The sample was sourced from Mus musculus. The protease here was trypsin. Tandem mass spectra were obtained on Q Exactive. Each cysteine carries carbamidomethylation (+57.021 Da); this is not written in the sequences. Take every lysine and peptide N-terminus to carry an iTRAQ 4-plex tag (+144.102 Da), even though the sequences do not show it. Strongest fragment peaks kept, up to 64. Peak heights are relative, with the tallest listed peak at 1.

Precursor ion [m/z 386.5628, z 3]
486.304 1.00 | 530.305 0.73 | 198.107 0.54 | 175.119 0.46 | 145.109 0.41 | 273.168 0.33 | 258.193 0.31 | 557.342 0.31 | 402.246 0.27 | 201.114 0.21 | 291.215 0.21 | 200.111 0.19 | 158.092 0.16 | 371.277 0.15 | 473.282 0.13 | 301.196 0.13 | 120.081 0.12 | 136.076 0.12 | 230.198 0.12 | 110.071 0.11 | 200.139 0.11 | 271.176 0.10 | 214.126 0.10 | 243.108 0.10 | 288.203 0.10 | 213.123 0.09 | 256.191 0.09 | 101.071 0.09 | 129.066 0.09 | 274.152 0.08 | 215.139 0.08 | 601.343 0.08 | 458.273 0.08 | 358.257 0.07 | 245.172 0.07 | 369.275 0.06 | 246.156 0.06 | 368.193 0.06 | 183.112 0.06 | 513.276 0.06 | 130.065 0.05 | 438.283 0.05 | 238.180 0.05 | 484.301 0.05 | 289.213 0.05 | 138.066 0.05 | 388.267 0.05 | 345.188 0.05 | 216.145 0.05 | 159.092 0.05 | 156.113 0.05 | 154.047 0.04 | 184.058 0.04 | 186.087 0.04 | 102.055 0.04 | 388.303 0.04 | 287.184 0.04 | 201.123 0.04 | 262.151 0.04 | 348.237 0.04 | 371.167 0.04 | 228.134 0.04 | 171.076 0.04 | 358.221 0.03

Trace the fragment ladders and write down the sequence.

Neutral mass 1156.667 Da (precursor m/z 386.5628, 3+).

y series read C-terminus first; origin at water plus a proton (19.018):
y1 175.119: +156.101 = R
y2 288.203: +113.084 = L/I
y3 402.246: +114.043 = N
y4 473.282: +71.036 = A
y5 530.305: +57.023 = G
y6 601.343: +71.038 = A
End of the y ladder to MH+: 556.33 = a gap (residues unknown)

b ions in order from the N-terminus, measured from a proton (1.007):
b1 258.193: +257.186 = L/I with the terminal +144.10
b2 371.277: +113.084 = L/I
b3 486.304: +115.027 = D
b4 557.342: +71.038 = A

Matched peptide: LLDAAGANLR. Calculated mass: 1156.669 Da. Caveat: nothing in these steps tells L from I.

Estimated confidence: 99%
Assignments: 486.30 = b3, 530.31 = y5, 175.12 = y1, 145.11 = whole tag, 258.19 = b1, 557.34 = b4, 402.25 = y3, 158.09 = y1-NH3, 371.28 = b2, 473.28 = y4, 230.20 = a1, 200.14 = internal NL-CO, 271.18 = y2-NH3, 243.11 = internal GAN, 288.20 = y2, 101.07 = internal AG-CO, 129.07 = internal AG, 601.34 = y6, 513.28 = y5-NH3, 186.09 = internal AN, 228.13 = internal NL